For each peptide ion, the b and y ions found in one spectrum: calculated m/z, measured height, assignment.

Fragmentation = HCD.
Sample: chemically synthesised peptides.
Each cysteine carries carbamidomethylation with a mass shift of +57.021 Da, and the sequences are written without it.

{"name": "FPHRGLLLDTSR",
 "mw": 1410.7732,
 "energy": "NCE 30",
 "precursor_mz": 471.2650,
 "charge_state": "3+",
 "mz": [175.119,245.128,262.151,269.648,354.701,363.199,411.243,467.785,478.226,515.804,525.298,575.822,584.333,591.310,632.860,704.394,708.394,817.478,821.478,874.499],
 "intensity": [7.0,11.0,4.0,1.0,8.0,38.0,10.0,2.0,52.0,11.0,3.0,5.0,92.0,46.0,100.0,10.0,6.0,1.0,9.0,4.0],
 "assignment": ["y1","b2","y2","b4++","b6++","y3","b7++","b8++","y4","y9++","b9++","b10++","y10++","y5","y11++","y6","b6","y7","b7","y8"]}

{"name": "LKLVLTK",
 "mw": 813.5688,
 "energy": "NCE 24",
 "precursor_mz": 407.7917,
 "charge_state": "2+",
 "mz": [147.113,242.186,248.160,351.250,355.270,361.245,454.339,460.313,567.423,573.397,668.471,701.492],
 "intensity": [6.0,18.0,10.0,21.0,4.0,11.0,3.0,14.0,2.0,100.0,2.0,21.0],
 "assignment": ["y1","b2","y2","y6++","b3","y3","b4","y4","b5","y5","b6","y6"]}

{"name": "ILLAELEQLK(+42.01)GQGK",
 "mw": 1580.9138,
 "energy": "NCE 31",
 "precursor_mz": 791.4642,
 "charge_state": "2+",
 "mz": [147.113,204.134,227.175,340.259,389.214,540.339,559.320,672.404,678.380,734.922,800.462,929.505,1042.589,1171.632,1242.669,1355.753],
 "intensity": [32.0,16.0,100.0,17.0,70.0,18.0,64.0,18.0,20.0,14.0,18.0,52.0,45.0,40.0,53.0,58.0],
 "assignment": ["y1","y2","b2","b3","y4","b5","y5","y6","y12++","y13++","y7","y8","y9","y10","y11","y12"]}